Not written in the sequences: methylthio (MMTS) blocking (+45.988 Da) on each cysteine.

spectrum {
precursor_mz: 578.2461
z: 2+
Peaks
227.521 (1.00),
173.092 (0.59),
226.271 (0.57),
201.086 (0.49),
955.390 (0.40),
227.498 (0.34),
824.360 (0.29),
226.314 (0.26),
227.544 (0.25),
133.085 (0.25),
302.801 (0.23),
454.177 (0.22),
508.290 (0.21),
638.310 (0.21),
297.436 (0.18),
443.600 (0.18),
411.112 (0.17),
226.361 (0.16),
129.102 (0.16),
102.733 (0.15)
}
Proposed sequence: AEMDAAIASCK
Match confidence: high, 90%
Modified residues: only the fixed ones
Formula: C45H78N12O17S3
Calculated mass: 1154.4770 Da
Bond coverage: 3 of 10
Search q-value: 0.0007
Protein: Methylmalonate-semialdehyde/malonate-semialdehyde dehydrogenase [acylating], mitochondrial (ALDH6A1, Q02252)
Position in protein: 77-87
Organism: Homo sapiens
Order not shown by the fragments: A1-E2, D4-I7, A8-K11
Ion assignments: 173.092 [a2] | 201.086 [b2] | 824.360 [y8] | 454.177 [y4] | 129.102 [y1-18]

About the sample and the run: This sample is of Homo sapiens origin. The study introduces a peroxisome-targeted 3XHA epitope tag (PEROXO-Tag) and an anti-HA immunoprecipitation workflow for rapid isolation of peroxisomes from HEK293T cells, characterised by proteomics. Sample details: strain: HEK293T; material: whole-cell lysate; extract: none (whole-cell digest); pool: Control-PEROXO and HA-PEROXO cells combined, high pH fractionated. Protein digestion was performed with trypsin. Acquisition was done on Q Exactive HF-X.